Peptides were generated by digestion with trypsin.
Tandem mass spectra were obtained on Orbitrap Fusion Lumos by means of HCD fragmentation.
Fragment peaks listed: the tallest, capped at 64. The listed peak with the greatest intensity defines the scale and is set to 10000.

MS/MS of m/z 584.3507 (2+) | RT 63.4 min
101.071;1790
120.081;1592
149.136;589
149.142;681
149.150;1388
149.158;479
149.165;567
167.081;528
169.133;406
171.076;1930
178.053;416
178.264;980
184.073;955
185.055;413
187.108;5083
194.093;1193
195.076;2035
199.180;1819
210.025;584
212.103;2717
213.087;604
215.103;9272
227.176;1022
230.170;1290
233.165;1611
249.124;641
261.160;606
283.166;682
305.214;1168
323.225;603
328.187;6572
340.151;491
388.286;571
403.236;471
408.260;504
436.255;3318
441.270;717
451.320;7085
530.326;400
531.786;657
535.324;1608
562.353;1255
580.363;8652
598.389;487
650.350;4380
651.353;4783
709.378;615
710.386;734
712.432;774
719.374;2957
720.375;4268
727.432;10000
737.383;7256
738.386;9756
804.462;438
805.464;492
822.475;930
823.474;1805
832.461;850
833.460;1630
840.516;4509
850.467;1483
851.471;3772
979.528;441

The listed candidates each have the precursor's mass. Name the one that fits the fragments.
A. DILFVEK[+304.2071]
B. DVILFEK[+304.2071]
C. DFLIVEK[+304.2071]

(B)

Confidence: 0.98
Marked peaks: 120.081 [Imm-F]; 187.108 [a2]; 199.180 [internal IL-CO]; 215.103 [b2]; 227.176 [internal IL]; 233.165 [internal LF-CO]; 261.160 [internal LF]; 305.214 [whole tag]; 328.187 [b3]; 441.270 [b4]; 451.320 [y1]; 562.353 [y2-H2O]; 580.363 [y2]; 727.432 [y3]; 840.516 [y4]